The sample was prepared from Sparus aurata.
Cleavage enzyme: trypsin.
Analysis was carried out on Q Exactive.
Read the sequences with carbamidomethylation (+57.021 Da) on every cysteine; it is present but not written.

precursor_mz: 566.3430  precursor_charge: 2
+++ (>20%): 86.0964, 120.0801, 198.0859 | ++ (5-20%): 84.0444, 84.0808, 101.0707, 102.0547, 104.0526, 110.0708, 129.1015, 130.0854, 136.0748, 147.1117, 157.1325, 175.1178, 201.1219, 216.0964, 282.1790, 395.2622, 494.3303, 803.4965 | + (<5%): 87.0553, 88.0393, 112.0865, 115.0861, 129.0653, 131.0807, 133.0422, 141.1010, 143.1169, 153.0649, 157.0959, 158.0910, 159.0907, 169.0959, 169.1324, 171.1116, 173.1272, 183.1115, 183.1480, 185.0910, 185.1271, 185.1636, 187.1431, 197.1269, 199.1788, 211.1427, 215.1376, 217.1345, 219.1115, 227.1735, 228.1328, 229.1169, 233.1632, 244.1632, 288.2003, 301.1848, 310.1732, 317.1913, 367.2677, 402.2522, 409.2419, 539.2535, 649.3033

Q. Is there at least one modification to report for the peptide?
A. No, none.

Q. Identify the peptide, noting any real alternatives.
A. GSALPALLVYK
Estimated confidence: very strong

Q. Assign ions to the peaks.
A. imm. K-NH3 at 84.0808, imm. L/I at 86.0964, y1-H2O+ at 129.1015, y1-NH3+ at 130.0854, imm. Y at 136.0748, internal-PA-CO at 141.1010, y1+ at 147.1117, internal-AL-CO at 157.1325, internal-PA at 169.0959, internal-LP-CO at 183.1480, internal-AL at 185.1271, b3-H2O+ at 198.0859, internal-LL-CO at 199.1788, internal-LP at 211.1427, b3+ at 216.0964, internal-LL at 227.1735, internal-ALP at 282.1790, y2+ at 310.1732, internal-LPAL at 395.2622, y7++ at 402.2522, y3+ at 409.2419, internal-PALLV at 494.3303, y7+ at 803.4965

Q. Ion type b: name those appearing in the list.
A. b3.

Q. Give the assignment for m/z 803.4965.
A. m/z 803.4965 is due to y7+, that is, the last 7 residues (PALLVYK), charge 1+.

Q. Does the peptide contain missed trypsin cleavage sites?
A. The peptide contains none.